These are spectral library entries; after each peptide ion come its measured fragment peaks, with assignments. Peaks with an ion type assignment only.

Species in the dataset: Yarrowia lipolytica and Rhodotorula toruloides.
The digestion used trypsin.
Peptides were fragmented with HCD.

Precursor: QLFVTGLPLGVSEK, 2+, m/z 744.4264
120.080(19) [F immonium]
130.086(5) [y1-NH3]
147.112(4) [y1]
201.122(3) [int(VT)]
214.154(34) [a2]
224.139(10) [b2-H2O]
225.124(5) [b2-NH3]
242.150(29) [b2]
363.188(15) [y3]
371.207(8) [b3-H2O]
372.192(19) [b3-NH3]
389.218(29) [b3]
470.275(7) [b4-H2O]
471.260(8) [b4-NH3]
488.286(9) [b4]
519.276(8) [y5]
572.307(8) [b5-NH3]
629.326(5) [b6-NH3]
729.413(75) [y7]
735.421(94) [precursor-H2O(2+)]
741.430(4) [b7-H2O]
842.495(12) [y8]
899.518(60) [y9]
1000.564(100) [y10]
1099.632(51) [y11]
1246.699(69) [y12]
Chance of being right: 0.99

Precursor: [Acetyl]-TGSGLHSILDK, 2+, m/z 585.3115
110.070(30) [H immonium]
129.100(37) [y1-H2O]
130.085(19) [y1-NH3]
147.111(67) [y1]
183.075(21) [b2-H2O]
262.136(47) [y2]
288.117(17) [b3]
327.127(53) [b4-H2O]
345.141(24) [b4]
375.223(38) [y3]
441.748(22) [y8(2+)]
485.266(26) [y9(2+)]
513.777(100) [y10(2+)]
575.333(54) [y5]
576.300(83) [precursor-H2O(2+)]
595.275(29) [b6]
682.312(32) [b7]
712.388(76) [y6]
777.375(30) [b8-H2O]
795.389(25) [b8]
825.461(20) [y7]
882.494(37) [y8]
908.461(30) [b9]
1023.493(38) [b10]
1026.542(22) [y10]
Chance of being right: 0.99

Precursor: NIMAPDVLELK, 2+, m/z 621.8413
129.102(6) [y1-H2O]
130.086(3) [y1-NH3]
147.113(5) [y1]
200.140(93) [a2]
228.135(33) [b2]
260.196(5) [y2]
312.155(4) [int(PDV)]
359.176(16) [b3]
389.241(4) [y3]
407.241(8) [y7(2+)]
430.208(3) [b4]
510.236(3) [b5-NH3]
554.280(8) [int(PDVLE)]
601.397(6) [y5]
795.470(3) [y7-H2O]
813.475(56) [y7]
884.511(37) [y8]
965.478(4) [b9-H2O]
1015.552(100) [y9]
Chance of being right: 0.99

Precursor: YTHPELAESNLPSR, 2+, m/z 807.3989
110.070(18) [H immonium]
175.118(2) [y1]
235.118(4) [int(HP)]
239.113(3) [int(TH)]
342.173(2) [y3-NH3]
359.201(4) [y3]
384.165(11) [b3-H2O]
402.176(24) [b3]
606.813(7) [y11(2+)]
628.271(2) [b5]
666.339(20) [y12-H2O(2+)]
673.363(6) [y6]
675.344(20) [y12(2+)]
798.400(3) [precursor-H2O(2+)]
802.411(3) [y7]
873.443(8) [y8]
986.524(7) [y9]
1115.568(10) [y10]
1212.622(100) [y11]
1255.595(3) [b11]
Chance of being right: 0.99

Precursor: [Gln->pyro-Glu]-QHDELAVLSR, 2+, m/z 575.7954
110.071(15) [H immonium]
175.117(25) [y1]
221.102(32) [a2]
249.097(68) [b2]
262.149(24) [y2]
364.125(47) [b3]
375.233(50) [y3]
465.174(14) [a4]
474.303(41) [y4]
493.167(89) [b4]
545.339(100) [y5]
566.789(37) [precursor-H2O(2+)]
578.255(10) [a5]
588.232(9) [b5-H2O]
606.251(46) [b5]
658.425(47) [y6]
677.286(45) [b6]
776.353(13) [b7]
787.466(40) [y7]
889.443(9) [b8]
902.489(69) [y8]
Chance of being right: 0.99